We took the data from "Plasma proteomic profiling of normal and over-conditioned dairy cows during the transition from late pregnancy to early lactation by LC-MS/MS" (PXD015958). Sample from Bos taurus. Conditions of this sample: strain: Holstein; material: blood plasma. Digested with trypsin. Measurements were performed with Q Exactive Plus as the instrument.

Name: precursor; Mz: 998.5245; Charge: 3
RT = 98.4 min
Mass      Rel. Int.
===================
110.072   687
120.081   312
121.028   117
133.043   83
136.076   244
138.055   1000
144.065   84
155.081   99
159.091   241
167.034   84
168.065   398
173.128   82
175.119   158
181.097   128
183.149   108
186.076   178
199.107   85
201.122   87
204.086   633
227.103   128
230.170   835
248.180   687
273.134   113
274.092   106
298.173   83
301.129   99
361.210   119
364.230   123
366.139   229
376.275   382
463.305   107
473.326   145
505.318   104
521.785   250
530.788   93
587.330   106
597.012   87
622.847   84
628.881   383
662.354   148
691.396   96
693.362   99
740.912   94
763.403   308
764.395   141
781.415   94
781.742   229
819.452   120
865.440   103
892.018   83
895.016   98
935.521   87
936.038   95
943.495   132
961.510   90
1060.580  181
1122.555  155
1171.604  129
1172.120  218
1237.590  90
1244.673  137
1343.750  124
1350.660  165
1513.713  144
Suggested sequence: (tmt)-MIGMTPTVIAVHYLDSTDQWEK(tmt) (confidence 0.99)
Mods: a TMT 6/10/11-plex tag on the N-terminus and a TMT 6/10/11-plex tag on K22
Elemental formula: C129[13C]8H215N29[15N]2O39S2
Monoisotopic mass: 2992.5444 Da
Explained intensity: 38%
Bonds covered: 15 of 21
Observed mass: 2992.552 Da
Cleavage: one end was not made by the enzyme
Order taken from the database: I2-M4, P6-T7, I9-A10, S16-D18
Identified fragments: 230.170 is tag ion; 110.072 is H immonium; 376.275 is y1; 763.403 is b5; 136.076 is Y immonium; 159.091 is W immonium; 1060.580 is b8; 1350.660 is y9; 1122.555 is y7; 662.354 is b4; 1513.713 is y10; 1244.673 is b10; 943.495 is b7-H2O; 1343.750 is b11; 819.452 is y4; 361.210 is b1; 505.318 is y2; 691.396 is y3; 740.912 is b12^2; 1237.590 is y8; 961.510 is b7; 298.173 is internal PTV